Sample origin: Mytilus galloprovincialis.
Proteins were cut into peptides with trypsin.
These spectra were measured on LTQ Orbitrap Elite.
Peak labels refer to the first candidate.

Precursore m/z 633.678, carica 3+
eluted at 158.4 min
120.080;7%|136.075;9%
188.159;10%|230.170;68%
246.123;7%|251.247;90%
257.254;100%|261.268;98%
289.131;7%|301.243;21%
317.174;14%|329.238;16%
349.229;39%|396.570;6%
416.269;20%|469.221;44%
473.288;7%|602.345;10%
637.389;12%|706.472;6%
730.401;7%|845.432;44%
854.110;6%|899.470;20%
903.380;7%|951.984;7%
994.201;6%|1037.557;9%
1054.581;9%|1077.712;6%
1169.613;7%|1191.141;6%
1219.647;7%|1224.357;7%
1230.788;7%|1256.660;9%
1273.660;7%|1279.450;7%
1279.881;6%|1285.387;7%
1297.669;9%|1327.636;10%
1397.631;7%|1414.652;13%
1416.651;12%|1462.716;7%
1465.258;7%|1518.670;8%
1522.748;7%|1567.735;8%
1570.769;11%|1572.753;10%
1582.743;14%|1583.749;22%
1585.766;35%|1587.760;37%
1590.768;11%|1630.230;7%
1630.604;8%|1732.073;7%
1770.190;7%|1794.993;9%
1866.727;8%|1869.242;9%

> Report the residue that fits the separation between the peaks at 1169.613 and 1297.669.
The peaks are 128.056 apart, matching glutamine (Q) with residue mass 128.059.

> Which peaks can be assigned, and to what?
136.075 immonium Y | 230.170 intact tag | 289.131 y2-NH3+ | 301.243 a1+ | 329.238 b1+ | 416.269 b2+ | 469.221 y3+ | 602.345 b3+ | 730.401 b4+ | 845.432 b5+ | 1037.557 y6-NH3+ | 1054.581 y6+ | 1169.613 y7+ | 1297.669 y8+ | 1570.769 y10+

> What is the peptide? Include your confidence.
[+229.1629]-VSWQDLK[+229.1629]DYMR (confidence 0.99)

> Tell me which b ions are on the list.
b1, b2, b3, b4 and b5.

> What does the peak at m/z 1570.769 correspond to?
The ion y10+ gives the peak at m/z 1570.769; it corresponds to the last 10 residues (SWQDLKDYMR), charge 1+.